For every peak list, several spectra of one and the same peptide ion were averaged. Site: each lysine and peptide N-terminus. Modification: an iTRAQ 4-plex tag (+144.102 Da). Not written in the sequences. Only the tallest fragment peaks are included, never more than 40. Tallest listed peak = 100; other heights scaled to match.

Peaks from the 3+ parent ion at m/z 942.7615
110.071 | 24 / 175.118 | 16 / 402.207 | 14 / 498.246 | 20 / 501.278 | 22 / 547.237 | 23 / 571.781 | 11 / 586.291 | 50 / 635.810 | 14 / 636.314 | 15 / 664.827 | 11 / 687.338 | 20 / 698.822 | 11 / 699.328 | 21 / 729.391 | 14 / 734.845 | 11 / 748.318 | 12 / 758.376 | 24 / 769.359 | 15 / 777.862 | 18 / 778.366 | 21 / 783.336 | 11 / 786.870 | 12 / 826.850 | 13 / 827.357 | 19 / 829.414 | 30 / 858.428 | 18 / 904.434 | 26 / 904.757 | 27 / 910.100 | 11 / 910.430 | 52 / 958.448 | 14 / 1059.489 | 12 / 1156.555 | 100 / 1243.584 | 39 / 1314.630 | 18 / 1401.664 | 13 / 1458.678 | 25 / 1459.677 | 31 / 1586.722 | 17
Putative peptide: T(ph)SSVVEEHFQGSASPTEAATPAAGDR (possible) or TSS(ph)VVEEHFQGSASPTEAATPAAGDR (unlikely) or TS(ph)SVVEEHFQGSASPTEAATPAAGDR (unlikely)
Organism: Mus musculus
Explained peaks for the leading candidate: y12 1156.555, y6 586.291, y13 1243.584, y16 iso1 1459.677, y9 829.414, y16 1458.678, y8 758.376, imm(H) 110.071, b8^2 547.237, b4-H3PO4 501.278, y7 687.338, b8-H3PO4^2 498.246, b6 827.357, b7-H3PO4 858.428, y14 1314.630, y17 1586.722, y1 175.118, b10-H3PO4^2 iso1 636.314, b6-H3PO4 729.391, y10 958.448, b10-H3PO4^2 635.810, b3-H3PO4 402.207, y15 1401.664, b14-H2O^2 826.850, b12-NH3^2 748.318, b14-H3PO4^2 786.870, precursor-H3PO4^3 910.100, b9-H3PO4^2 571.781, b13-H2O^2 783.336

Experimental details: Species sampled: Mus musculus. Precursors were fragmented using HCD.